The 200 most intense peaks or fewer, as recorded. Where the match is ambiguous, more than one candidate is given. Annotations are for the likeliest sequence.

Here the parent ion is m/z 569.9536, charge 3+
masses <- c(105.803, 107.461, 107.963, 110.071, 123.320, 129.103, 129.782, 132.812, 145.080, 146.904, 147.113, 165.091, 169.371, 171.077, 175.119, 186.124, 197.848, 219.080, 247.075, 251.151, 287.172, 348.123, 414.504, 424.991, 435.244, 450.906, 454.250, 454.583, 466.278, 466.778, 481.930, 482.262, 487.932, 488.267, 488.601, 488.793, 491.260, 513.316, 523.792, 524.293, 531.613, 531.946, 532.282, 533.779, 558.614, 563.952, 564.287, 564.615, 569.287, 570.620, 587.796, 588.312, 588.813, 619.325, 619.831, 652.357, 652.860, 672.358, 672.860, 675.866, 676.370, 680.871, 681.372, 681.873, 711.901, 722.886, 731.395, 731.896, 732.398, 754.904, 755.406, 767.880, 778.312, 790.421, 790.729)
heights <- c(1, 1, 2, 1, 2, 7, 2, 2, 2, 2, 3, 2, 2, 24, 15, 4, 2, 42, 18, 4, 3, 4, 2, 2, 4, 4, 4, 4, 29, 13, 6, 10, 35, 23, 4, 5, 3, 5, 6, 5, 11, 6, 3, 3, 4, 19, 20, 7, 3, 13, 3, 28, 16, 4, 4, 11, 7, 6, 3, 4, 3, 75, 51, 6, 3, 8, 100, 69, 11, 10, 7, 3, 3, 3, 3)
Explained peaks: 175.119: y1 | 186.124: int(GK) | 219.080: a2 | 247.075: b2 | 287.172: int(TGK) | 348.123: b3 | 454.250: y12+++ | 454.583: y12+++ isotope | 466.278: y8++ | 466.778: y8++ isotope | 487.932: y13+++ | 488.267: y13+++ isotope | 488.601: y13+++ 2nd isotope | 513.316: y5 | 523.792: y9++ | 524.293: y9++ isotope | 531.613: y14+++ | 531.946: y14+++ isotope | 532.282: y14+++ 2nd isotope | 563.952: precursor-H2O+++ | 564.287: precursor-H2O+++ isotope | 588.312: y10++ | 588.813: y10++ isotope | 652.357: y11++ | 652.860: y11++ isotope | 672.358: y12-NH3++ | 672.860: y12-NH3++ isotope | 680.871: y12++ | 681.372: y12++ isotope | 681.873: y12++ 2nd isotope | 722.886: y13-NH3++ | 731.395: y13++ | 731.896: y13++ isotope | 732.398: y13++ 2nd isotope
Top hit: DMTGKEDVYRGPAIR (high, 99%)
Error: -1.2 ppm | Explained intensity: 79% | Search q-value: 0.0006 | Protein match: Coatomer subunit gamma-2 (COPG2, Q9UBF2) | Species: Homo sapiens | Measured neutral mass: 1706.839 Da | Residues the ladder does not order: V8-R10, G11-I14

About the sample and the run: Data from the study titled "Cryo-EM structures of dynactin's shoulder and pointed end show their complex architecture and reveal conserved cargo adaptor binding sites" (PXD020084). Sample from Homo sapiens. Conditions of this sample: run type: fraction series; material: purified dynactin complex from brain; treatment: BS3 crosslinking; dose: 1.5 mM BS3; time: 2 hours crosslinking at 4 °C; extract: strong cation exchange crosslink enrichment; fraction: SCX fractions 20-21. The peptides come from proteins digested with trypsin. Instrument of acquisition: Orbitrap Fusion Lumos.